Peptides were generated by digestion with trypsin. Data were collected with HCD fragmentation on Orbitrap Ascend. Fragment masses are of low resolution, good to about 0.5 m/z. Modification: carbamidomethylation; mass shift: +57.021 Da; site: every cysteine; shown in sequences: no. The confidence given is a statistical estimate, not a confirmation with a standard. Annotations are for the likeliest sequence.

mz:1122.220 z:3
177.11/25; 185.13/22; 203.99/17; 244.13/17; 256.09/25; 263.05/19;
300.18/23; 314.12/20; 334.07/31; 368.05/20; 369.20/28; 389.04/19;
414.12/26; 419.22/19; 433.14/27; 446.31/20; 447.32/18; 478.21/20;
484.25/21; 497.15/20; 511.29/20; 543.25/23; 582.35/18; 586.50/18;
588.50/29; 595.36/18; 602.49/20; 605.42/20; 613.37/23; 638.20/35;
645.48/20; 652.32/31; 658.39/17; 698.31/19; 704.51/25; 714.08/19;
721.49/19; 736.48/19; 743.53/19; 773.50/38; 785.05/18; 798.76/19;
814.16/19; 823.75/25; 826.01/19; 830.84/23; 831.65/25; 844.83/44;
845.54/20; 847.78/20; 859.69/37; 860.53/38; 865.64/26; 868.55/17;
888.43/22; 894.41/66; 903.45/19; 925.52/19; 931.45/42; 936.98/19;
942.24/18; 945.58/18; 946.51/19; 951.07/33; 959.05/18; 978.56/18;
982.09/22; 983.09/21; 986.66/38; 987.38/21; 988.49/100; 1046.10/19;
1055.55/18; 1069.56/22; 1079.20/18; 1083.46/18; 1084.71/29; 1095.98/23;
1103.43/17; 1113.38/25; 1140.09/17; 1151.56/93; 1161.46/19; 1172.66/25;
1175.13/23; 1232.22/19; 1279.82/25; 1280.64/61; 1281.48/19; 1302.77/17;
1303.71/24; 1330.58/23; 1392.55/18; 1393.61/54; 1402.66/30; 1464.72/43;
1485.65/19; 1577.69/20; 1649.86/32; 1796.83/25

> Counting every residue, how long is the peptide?
Peptide length = 33 residues.

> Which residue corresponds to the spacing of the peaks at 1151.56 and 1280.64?
Difference 129.08, in line with glutamate (E) (residue mass 129.04).

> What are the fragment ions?
185.13: y1
256.09: y2
369.20: y3
484.25: y4
613.37: y5
773.50: y6
931.45: y8
988.49: y9
1151.56: y10
1280.64: y11
1393.61: y12
1464.72: y13
1577.69: y14
982.09: y18 2+
1161.46: y21 2+
1302.77: y25 2+
478.21: b5
704.51: b7
1172.66: b13
1303.71: b14
652.32: b14 2+
1402.66: b15
823.75: b17 2+
894.41: b19 2+
951.07: b20 2+
595.36: y5-H2O
743.53: b8-H2O
942.24: b20-H2O 2+
860.53: y7 or y16 2+
986.66: b11 or b21 2+
1281.48: y11 isotope

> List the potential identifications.
VLGAHILGPGAGEMVNEAALALEYGASCEDIAR(+10.01)
ID confidence: 99%

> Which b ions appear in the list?
b5, b7, b13, b14, b15, b17, b19 and b20.

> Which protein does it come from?
Dihydrolipoyl dehydrogenase, mitochondrial (DLD, P09622), residues 450 to 482.

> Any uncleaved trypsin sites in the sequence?
No, none.